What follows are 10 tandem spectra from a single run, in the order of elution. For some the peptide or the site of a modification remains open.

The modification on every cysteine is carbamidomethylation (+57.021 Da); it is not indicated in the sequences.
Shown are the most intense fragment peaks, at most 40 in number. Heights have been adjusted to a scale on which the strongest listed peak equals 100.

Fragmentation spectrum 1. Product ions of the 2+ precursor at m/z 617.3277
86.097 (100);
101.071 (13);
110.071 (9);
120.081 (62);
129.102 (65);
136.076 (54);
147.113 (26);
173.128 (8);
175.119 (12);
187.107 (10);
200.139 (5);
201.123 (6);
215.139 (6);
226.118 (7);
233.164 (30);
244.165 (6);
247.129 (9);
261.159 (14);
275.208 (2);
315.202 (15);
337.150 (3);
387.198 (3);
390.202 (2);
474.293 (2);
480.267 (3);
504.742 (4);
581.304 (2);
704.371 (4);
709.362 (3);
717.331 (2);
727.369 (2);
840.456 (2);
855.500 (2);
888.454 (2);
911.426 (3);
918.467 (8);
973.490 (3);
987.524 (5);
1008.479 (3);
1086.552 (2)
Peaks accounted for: {"86.10": "imm(L/I)", "101.07": "imm(Q)", "120.08": "imm(F)", "233.16": "a2", "247.13": "y2", "261.16": "b2", "390.20": "b3", "474.29": "y4", "888.45": "b7", "973.49": "y8", "987.52": "b8"}
Proposed peptides:
* FLEQQNKVLD	55%
* none of these	45%

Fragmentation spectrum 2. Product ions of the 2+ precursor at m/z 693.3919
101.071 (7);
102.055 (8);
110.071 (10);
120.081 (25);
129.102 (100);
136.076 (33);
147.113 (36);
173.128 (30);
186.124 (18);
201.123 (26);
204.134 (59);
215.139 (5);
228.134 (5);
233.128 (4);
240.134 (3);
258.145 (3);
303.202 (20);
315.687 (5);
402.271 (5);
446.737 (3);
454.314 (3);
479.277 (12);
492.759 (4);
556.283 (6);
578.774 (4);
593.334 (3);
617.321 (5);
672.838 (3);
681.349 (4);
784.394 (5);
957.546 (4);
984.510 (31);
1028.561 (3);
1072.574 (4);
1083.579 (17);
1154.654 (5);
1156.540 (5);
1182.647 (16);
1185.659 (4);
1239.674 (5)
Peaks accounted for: {"129.10": "y1-H2O", "147.11": "y1", "173.13": "a2", "186.12": "y2-H2O", "201.12": "b2", "204.13": "y2", "303.20": "y3", "402.27": "y4", "479.28": "y9 2+", "492.76": "b9 2+", "593.33": "y11 2+", "957.55": "y9", "984.51": "b9", "1072.57": "y10", "1083.58": "b10", "1154.65": "a11", "1182.65": "b11", "1185.66": "y11", "1239.67": "b12"}
Proposed peptides:
* SLLDIRGNDVVGK	99%
Modified residues: none
Formula: C59H104N18O20
Monoisotopic mass: 1384.7674 Da
Matched intensity: 73%
Bond coverage: 7 of 12
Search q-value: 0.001
Specificity: one end was not made by the enzyme

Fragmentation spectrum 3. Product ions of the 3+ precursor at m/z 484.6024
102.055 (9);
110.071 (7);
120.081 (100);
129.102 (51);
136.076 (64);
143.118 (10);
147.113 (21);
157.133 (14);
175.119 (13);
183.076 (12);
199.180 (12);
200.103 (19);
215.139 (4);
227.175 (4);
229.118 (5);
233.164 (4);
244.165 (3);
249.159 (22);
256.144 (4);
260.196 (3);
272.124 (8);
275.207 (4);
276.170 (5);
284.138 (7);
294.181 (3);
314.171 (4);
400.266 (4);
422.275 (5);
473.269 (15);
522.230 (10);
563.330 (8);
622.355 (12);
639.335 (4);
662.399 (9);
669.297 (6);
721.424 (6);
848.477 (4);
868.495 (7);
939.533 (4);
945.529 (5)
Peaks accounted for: {"136.08": "imm(Y)", "175.12": "y1", "249.16": "a2", "400.27": "y3", "473.27": "y7 2+", "563.33": "y4", "662.40": "y5", "848.48": "y6", "945.53": "y7"}
Proposed peptides:
* YIIDPWVYPKR as its M+2 isotope	95%
Modified residues: none
Formula: C72H104N16O16
Monoisotopic mass: 1448.7816 Da
Matched intensity: 28%
Bond coverage: 6 of 10
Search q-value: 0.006

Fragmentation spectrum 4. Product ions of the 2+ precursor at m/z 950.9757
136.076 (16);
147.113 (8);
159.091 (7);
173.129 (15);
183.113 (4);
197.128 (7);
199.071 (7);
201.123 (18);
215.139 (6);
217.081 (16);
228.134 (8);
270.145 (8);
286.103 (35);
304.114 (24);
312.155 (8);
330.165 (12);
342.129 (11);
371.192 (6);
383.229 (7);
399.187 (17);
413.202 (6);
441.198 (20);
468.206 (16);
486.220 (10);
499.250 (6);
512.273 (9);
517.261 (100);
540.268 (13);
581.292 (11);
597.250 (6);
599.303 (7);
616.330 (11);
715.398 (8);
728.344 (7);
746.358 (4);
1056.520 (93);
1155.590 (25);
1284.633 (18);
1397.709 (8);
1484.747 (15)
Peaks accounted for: {"147.11": "y1", "197.13": "internal VP", "199.07": "b2-H2O", "201.12": "y2-NH3", "217.08": "b2", "286.10": "b3-H2O", "304.11": "b3", "312.16": "internal VPD", "330.17": "internal ESI", "342.13": "internal PED", "399.19": "b4-H2O", "441.20": "internal VPED", "486.22": "b5-H2O", "499.25": "y5-H2O", "517.26": "y5", "540.27": "internal PEDVV", "599.30": "b6-H2O", "616.33": "y6", "715.40": "y7", "728.34": "b7-H2O", "746.36": "b7", "1056.52": "y10", "1155.59": "y11", "1284.63": "y12", "1397.71": "y13", "1484.75": "y14"}
Proposed peptides:
* SESISLEVPEDVVPDSAK	99%
Modified residues: none
Formula: C81H133N19O33
Monoisotopic mass: 1899.9313 Da
Matched intensity: 80%
Bond coverage: 11 of 17
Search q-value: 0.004
Specificity: one end was not made by the enzyme

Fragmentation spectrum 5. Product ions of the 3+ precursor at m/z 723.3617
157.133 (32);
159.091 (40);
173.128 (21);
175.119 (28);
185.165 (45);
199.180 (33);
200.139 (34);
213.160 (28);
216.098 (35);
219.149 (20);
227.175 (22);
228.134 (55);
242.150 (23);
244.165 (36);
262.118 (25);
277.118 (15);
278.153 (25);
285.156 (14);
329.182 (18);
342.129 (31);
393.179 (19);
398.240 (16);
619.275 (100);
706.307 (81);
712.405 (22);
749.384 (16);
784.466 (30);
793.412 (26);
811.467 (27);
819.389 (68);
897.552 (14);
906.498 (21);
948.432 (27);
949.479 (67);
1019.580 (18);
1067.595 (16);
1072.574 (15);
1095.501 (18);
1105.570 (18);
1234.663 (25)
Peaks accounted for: {"278.15": "y2", "342.13": "internal PED", "393.18": "y3", "619.28": "y5", "706.31": "y6", "712.41": "b6", "811.47": "b7", "819.39": "y7", "948.43": "y8", "1072.57": "b9", "1095.50": "y9"}
Proposed peptides:
* VKENIQVFNFELSPEDMK as its M+1 isotope	95%
Modified residues: none
Formula: C97H151N23O31S
Monoisotopic mass: 2166.0667 Da
Matched intensity: 35%
Bond coverage: 9 of 17
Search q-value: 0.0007

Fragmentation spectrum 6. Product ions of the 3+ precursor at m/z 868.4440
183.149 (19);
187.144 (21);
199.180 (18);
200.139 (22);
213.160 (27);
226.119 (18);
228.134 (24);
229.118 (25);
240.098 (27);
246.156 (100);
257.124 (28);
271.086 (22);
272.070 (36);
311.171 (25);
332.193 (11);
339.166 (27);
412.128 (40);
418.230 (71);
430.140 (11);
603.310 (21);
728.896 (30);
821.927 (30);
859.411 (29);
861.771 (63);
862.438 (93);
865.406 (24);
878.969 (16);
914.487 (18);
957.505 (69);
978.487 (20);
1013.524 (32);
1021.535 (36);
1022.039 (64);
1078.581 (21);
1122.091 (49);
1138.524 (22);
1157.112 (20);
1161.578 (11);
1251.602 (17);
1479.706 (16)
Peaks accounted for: {"246.16": "y2", "271.09": "b2-H2O", "272.07": "b2-NH3", "430.14": "b4-NH3", "728.90": "y13 2+", "821.93": "y15 2+", "861.77": "p-H2O 3+", "957.51": "y18 2+", "1021.54": "y19 2+", "1022.04": "y19 2+ iso1", "1157.11": "y22 2+"}
Proposed peptides:
* QCASLQSAIADAEQRGELALKDAR as its M+2 isotope	90%
Modified residues: only the fixed ones
Formula: C106H181N35O39S
Monoisotopic mass: 2600.2977 Da
Matched intensity: 38%
Bond coverage: 6 of 23
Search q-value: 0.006

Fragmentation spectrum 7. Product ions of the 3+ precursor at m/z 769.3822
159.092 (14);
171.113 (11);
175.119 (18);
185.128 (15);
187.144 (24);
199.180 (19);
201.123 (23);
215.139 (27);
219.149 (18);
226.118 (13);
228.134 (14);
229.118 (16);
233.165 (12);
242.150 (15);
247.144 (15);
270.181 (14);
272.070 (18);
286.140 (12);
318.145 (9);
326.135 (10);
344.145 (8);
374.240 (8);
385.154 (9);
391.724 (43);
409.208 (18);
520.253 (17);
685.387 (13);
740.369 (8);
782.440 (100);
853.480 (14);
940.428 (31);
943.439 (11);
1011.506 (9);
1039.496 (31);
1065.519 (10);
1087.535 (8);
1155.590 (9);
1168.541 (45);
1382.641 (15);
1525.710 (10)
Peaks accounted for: {"171.11": "internal LG", "201.12": "internal VE-CO", "228.13": "internal LN", "229.12": "internal VE", "272.07": "b2", "286.14": "internal LGD", "326.14": "internal EVD-H2O", "344.15": "internal EVD", "374.24": "y3", "385.15": "b3", "391.72": "y7 2+", "409.21": "internal PPVD", "520.25": "b9 2+", "685.39": "y6", "782.44": "y7", "853.48": "y8", "940.43": "b8", "1011.51": "a9", "1039.50": "b9", "1168.54": "b10", "1382.64": "b12"}
Proposed peptides:
* CQ[Ammonia-loss]LGDRLNVEVDAAPPVDLNK	75%
* none of these	25%

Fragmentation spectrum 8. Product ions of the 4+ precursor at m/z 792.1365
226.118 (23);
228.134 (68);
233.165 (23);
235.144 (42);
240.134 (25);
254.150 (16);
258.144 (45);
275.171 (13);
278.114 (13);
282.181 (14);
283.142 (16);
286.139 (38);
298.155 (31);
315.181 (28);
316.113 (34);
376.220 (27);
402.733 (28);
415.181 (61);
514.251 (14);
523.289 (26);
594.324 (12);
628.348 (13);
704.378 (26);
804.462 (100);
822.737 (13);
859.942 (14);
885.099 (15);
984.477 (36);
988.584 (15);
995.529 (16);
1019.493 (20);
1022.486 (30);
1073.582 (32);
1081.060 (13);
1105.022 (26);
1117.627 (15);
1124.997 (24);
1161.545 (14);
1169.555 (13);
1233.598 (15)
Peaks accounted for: {"258.14": "a3", "275.17": "y2", "282.18": "internal ALP", "286.14": "b3", "315.18": "internal WK", "316.11": "internal DAE", "376.22": "y3", "402.73": "y7 2+", "415.18": "b4", "514.25": "b5", "523.29": "y4", "594.32": "y5", "804.46": "y7", "988.58": "y9", "1022.49": "y27 3+", "1105.02": "y20 2+", "1117.63": "y10"}
Proposed peptides:
* VDAEVWKQGDTFSCMVGHEALPLAFTQK as its M+1 isotope	75%
* VDAEVWKQ[Deamidated]GDTFSCMVGHEALPLAFTQK	15%

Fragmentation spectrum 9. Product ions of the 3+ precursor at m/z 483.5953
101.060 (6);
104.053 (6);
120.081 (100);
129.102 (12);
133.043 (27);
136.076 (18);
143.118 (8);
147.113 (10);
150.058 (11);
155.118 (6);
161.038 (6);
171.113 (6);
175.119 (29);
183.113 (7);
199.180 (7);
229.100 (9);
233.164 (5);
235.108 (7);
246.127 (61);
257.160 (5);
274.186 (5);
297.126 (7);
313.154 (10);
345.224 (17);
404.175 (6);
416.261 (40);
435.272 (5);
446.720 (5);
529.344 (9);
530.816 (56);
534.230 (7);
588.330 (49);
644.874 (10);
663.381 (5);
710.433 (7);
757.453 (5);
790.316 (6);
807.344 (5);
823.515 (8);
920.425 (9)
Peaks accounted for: {"120.08": "imm(F)", "133.04": "a1", "143.12": "internal AV-CO", "171.11": "internal AV", "175.12": "y1", "246.13": "a2", "257.16": "y2-NH3", "274.19": "y2", "345.22": "y3", "404.18": "b6 2+", "416.26": "y4", "529.34": "y5", "530.82": "y9 2+", "534.23": "internal DFRD", "588.33": "y10 2+", "644.87": "y11 2+", "757.45": "y7", "790.32": "b6-NH3", "807.34": "b6", "920.43": "b7"}
Proposed peptides:
* CLDFRDLIAAVR	75%
* none of these	25%

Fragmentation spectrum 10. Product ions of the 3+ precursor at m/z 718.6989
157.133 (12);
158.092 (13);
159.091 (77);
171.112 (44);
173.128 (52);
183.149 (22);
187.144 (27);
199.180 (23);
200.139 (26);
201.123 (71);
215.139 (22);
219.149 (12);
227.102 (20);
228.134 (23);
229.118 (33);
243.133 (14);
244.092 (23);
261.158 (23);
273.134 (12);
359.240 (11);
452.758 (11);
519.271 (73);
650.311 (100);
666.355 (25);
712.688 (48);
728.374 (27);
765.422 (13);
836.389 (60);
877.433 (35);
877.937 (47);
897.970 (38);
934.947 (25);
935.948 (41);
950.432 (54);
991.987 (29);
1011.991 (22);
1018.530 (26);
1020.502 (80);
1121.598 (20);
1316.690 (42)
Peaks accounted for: {"158.09": "y1-NH3", "159.09": "imm(W)", "171.11": "b2", "173.13": "internal SL-CO", "201.12": "internal SL", "229.12": "internal LD", "359.24": "y3", "519.27": "y4", "650.31": "y5", "836.39": "y6", "877.43": "y15 2+", "877.94": "y15 2+ iso1", "934.95": "y16 2+", "950.43": "y7", "1018.53": "b10", "1316.69": "b13"}
Proposed peptides:
* LGLDGYRGVSLANWMCLAR as its M+2 isotope	99%
Modified residues: only the fixed ones
Formula: C94H150N28O26S2
Monoisotopic mass: 2151.0717 Da
Matched intensity: 55%
Bond coverage: 9 of 18
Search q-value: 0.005

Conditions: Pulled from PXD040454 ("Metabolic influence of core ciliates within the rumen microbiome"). The biological source of the sample is Capra hircus. Sample conditions: material: rumen fluid. Protease: trypsin. Instrument for these spectra: Q Exactive HF.